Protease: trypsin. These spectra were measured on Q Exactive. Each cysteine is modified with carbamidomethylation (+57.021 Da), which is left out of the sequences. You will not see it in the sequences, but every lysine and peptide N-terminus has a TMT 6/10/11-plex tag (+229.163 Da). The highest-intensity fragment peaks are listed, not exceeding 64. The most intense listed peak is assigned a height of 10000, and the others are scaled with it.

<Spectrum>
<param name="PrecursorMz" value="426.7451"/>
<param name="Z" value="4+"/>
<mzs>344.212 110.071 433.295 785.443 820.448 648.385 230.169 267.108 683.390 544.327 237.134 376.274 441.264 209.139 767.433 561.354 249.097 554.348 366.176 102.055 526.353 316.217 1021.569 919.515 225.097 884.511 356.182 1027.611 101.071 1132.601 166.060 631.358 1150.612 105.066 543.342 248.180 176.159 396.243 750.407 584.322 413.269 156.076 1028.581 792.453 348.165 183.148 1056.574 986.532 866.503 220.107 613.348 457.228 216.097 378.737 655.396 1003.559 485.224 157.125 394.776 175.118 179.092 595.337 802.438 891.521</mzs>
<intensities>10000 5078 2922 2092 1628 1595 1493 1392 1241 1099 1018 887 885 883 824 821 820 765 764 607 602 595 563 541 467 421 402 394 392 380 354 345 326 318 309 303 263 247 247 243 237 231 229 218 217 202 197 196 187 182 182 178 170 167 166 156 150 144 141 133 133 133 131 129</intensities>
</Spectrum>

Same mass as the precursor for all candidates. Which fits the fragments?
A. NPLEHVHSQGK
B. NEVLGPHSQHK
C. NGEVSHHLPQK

(A)
For the b and y ions, the match counts are 15 for A, 2 for B and 2 for C.

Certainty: firm
Annotation: 376.274 -> y(1) +K, 433.295 -> y(2) +G, 561.354 -> y(3) +Q, 648.385 -> y(4) +S, 785.443 -> y(5) +H, 884.511 -> y(6) +V, 1021.569 -> y(7) +H, 1150.612 -> y(8) +E, 344.212 -> b(1) +N, 441.264 -> b(2) +P, 554.348 -> b(3) +L, 683.390 -> b(4) +E, 820.448 -> b(5) +H, 919.515 -> b(6) +V, 1056.574 -> b(7) +H, 543.342 -> y(3)-H2O, 544.327 -> y(3)-NH3, 631.358 -> y(4)-NH3, 767.433 -> y(5)-H2O, 866.503 -> y(6)-H2O, 1003.559 -> y(7)-H2O, 1132.601 -> y(8)-H2O, 802.438 -> b(5)-H2O, 316.217 -> a(1), 413.269 -> a(2), 526.353 -> a(3), 655.396 -> a(4), 792.453 -> a(5), 891.521 -> a(6), 1028.581 -> a(7), 209.139 -> internal HV-CO, 216.097 -> internal SQ, 225.097 -> internal HS, 237.134 -> internal HV, 249.097 -> internal EH-H2O, 267.108 -> internal EH, 348.165 -> internal EHV-H2O, 366.176 -> internal EHV, 101.071 -> imm(Q), 102.055 -> imm(E), 110.071 -> imm(H), 230.169 -> intact tag